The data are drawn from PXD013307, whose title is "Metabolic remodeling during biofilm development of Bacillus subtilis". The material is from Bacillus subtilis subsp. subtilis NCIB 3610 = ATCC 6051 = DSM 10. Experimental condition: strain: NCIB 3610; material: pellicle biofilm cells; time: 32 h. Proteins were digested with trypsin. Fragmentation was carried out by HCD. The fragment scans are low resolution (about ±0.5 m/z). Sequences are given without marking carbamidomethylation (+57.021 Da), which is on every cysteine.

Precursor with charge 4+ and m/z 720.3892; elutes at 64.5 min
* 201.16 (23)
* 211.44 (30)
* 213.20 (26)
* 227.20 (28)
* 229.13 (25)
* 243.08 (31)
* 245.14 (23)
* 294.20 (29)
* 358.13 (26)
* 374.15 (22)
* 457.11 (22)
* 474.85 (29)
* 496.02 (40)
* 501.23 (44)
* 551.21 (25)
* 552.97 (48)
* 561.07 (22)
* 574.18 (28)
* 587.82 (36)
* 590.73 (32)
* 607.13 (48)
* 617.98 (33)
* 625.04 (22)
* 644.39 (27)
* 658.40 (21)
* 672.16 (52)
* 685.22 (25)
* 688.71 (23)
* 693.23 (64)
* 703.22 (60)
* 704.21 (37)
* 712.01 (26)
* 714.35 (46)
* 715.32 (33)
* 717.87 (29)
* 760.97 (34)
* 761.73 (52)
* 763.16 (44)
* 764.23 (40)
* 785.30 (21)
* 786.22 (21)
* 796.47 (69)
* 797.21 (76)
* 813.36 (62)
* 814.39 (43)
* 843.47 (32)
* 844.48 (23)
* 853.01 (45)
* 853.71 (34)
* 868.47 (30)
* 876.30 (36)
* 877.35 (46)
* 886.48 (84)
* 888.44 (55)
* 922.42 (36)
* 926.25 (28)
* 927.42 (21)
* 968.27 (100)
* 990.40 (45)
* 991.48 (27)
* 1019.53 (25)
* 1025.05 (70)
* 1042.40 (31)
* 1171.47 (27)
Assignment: VGNIM[Oxidation]GAALFLALASTIDQGRFDTPKR - 90%
Modifications: oxidation on M5
Elemental formula: C127H208N36O38S
Calculated mass: 2877.5171 Da
Precursor error: +3.7 ppm
Matched intensity: 21%
Cleavages seen: 8 of 26
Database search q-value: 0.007
Protein: Polyketide biosynthesis 3-hydroxy-3-methylglutaryl-ACP synthase PksG (pksG, P40830)
Residues: 294-320
Taxon: Bacillus subtilis
Order not shown by the fragments: V1-L9, S15-R21, F22-D23, T24-R27
Peak identities:
ion	m/z
a3	243.08
y4	501.23
b13++	644.39
b15-H2O++	714.35
y13++	760.97
y6	763.16
y14++	796.47
b9	843.47
y15++	853.01
y16++	888.44
b10	990.40
b10 M+1	991.48